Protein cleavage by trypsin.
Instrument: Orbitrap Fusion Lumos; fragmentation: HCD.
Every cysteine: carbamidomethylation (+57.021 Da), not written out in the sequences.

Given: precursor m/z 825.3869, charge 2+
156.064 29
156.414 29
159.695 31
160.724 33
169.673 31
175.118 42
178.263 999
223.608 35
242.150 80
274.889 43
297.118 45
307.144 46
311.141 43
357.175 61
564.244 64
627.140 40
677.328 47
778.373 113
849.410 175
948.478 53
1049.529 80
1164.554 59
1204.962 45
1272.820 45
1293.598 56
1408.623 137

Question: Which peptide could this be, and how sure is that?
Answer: LQDEDTVATLQECK
Certainty: high, 99%

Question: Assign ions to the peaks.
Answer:
m/z 242.150: b2
m/z 307.144: y2
m/z 357.175: b3
m/z 564.244: y4
m/z 677.328: y5
m/z 778.373: y6
m/z 849.410: y7
m/z 948.478: y8
m/z 1049.529: y9
m/z 1164.554: y10
m/z 1293.598: y11
m/z 1408.623: y12

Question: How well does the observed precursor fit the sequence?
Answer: We calculate m/z 825.3880, so the error is -1.3 ppm.

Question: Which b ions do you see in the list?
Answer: b2 and b3.

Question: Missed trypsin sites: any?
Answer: No missed sites.

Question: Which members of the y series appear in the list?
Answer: y2, y4, y5, y6, y7, y8, y9, y10, y11 and y12.